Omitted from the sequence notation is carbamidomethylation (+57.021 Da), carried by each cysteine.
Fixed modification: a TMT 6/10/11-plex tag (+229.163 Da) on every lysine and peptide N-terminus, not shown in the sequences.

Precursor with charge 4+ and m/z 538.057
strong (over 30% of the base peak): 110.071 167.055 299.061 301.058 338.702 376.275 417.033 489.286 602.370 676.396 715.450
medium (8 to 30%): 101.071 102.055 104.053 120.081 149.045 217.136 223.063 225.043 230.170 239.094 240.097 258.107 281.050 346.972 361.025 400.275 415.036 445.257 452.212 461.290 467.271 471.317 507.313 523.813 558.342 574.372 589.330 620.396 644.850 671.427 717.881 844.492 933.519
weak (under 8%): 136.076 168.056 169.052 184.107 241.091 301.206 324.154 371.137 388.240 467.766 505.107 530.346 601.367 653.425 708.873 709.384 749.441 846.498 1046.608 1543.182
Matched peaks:
y1 +K 376.275
y3 +HY 676.396
y3++ 338.702
y5 +GL 846.498
y6 +S 933.519
y6++ 467.271
y7 +L 1046.608
y7++ 523.813
y8++ +M 589.330
y10++ +EQ 717.881
b2 +GT 388.240
b3 +T 489.286
b4 +L 602.370
b5 +I 715.450
b6 +E 844.492
y9-NH3++ 644.850
y10-H2O++ 708.873
a3 461.290
a4 574.372
int. EQ-H2O 240.097
int. EQ 258.107
imm(Q) 101.071
imm(E) 102.055
imm(M) 104.053
imm(H) 110.071
imm(Y) 136.076
whole tag 230.170
Best hit: GTTLIEQMLSGLHYK (prob. 99%)
Formula: C91[13C]8H163N21[15N]2O27S; Theoretical neutral mass: 2148.2019 Da; Share of listed intensity explained: 50%; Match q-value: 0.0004; Protein: Poly [ADP-ribose] polymerase (A0A8V0ZUP5); Organism: Gallus gallus; Order taken from the database: G1-T2, G11-L12, H13-Y14

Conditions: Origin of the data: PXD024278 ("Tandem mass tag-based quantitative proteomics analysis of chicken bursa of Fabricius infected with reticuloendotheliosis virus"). The specimen is from Gallus gallus. Sample details: strain: specific-pathogen-free chicken; material: bursa of Fabricius; fraction: 5. The enzyme used for digestion was trypsin. Instrument: Q Exactive Plus (fragmentation by HCD).